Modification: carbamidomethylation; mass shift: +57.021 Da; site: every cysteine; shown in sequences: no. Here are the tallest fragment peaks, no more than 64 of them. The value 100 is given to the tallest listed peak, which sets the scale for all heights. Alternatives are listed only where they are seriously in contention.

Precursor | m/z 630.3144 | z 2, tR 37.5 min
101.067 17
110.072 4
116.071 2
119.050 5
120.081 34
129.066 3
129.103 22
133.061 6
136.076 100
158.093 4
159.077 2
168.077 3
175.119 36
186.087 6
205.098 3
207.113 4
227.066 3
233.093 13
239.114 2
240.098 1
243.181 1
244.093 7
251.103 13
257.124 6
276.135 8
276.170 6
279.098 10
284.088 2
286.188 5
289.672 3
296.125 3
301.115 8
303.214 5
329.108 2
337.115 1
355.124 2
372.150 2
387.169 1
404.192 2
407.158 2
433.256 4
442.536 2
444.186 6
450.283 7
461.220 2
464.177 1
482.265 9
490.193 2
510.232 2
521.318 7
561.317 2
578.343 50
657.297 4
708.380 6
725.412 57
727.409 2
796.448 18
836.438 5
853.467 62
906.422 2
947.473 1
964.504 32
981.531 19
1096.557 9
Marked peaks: imm(F) 120.08 | internal GA 129.07 | imm(Y) 136.08 | y1-NH3 158.09 | y1 175.12 | internal QG 186.09 | internal FG 205.10 | internal DQ 244.09 | a2 251.10 | internal QGA 257.12 | internal GAF 276.14 | internal FK 276.17 | b2 279.10 | y2-NH3 286.19 | y5++ 289.67 | internal DQG 301.12 | y2 303.21 | internal DQGA 372.15 | internal QGAF 404.19 | b3 407.16 | y3-NH3 433.26 | y3 450.28 | b4 464.18 | y4 521.32 | y5-NH3 561.32 | y5 578.34 | y6-NH3 708.38 | y6 725.41 | y7 796.45 | y8-NH3 836.44 | y8 853.47 | y9-NH3 964.50 | y9 981.53 | y10 1096.56
Suggested sequence: YDQGAFGAFKR
Reliability: 99%
Could also be: -
Elemental formula: C58H82N16O16 | Error: +3.8 ppm | Explained intensity: 81% | Bonds covered: 10 of 10 | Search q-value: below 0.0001

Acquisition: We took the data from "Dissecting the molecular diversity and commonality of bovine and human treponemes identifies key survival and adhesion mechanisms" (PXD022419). Conditions of this sample: material: cell pellet. Digested with trypsin. Measurements were performed with Q Exactive as the instrument.